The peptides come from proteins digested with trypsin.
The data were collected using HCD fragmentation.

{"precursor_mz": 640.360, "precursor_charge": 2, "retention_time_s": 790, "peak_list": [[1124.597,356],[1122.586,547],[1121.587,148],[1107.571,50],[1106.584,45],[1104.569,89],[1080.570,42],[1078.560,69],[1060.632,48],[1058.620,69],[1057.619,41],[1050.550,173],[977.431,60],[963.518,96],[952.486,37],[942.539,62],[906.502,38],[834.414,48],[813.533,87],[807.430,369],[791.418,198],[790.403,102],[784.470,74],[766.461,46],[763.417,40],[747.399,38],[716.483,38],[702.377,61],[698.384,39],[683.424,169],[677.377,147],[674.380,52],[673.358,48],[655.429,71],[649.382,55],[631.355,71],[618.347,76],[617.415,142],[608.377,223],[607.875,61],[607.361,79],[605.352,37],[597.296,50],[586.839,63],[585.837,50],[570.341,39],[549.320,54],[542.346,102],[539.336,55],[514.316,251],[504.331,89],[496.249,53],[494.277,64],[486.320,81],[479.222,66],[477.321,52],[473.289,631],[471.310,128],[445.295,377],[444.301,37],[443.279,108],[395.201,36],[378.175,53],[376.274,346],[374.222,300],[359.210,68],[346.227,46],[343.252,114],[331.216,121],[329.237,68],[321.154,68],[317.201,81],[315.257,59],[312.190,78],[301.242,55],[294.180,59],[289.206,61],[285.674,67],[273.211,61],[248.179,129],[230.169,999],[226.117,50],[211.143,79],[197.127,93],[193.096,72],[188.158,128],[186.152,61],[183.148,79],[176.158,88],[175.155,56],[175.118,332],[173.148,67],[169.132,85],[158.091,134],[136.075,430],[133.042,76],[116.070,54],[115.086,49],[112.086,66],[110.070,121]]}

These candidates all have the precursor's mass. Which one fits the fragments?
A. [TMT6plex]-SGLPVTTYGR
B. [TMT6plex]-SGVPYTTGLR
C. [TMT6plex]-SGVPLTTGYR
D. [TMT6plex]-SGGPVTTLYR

C, sequence [TMT6plex]-SGVPLTTGYR.

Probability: 99%
Annotated peaks: [(175.12, "y(1)"), (395.20, "y(3)"), (496.25, "y(4)"), (597.30, "y(5)"), (807.43, "y(7)"), (906.50, "y(8)"), (963.52, "y(9)"), (317.20, "b(1)"), (374.22, "b(2)"), (473.29, "b(3)"), (570.34, "b(4)"), (683.42, "b(5)"), (784.47, "b(6)"), (942.54, "b(8)"), (158.09, "y(1)-NH3"), (321.15, "y(2)-NH3"), (378.18, "y(3)-NH3"), (479.22, "y(4)-NH3"), (790.40, "y(7)-NH3"), (766.46, "b(6)-H2O"), (289.21, "a(1)"), (346.23, "a(2)"), (445.30, "a(3)"), (542.35, "a(4)"), (655.43, "a(5)"), (631.36, "parent-H2O²⁺"), (294.18, "int(PLT-H2O)"), (312.19, "int(PLT)"), (112.09, "imm. R-NH3"), (136.08, "imm. Y"), (230.17, "intact tag")]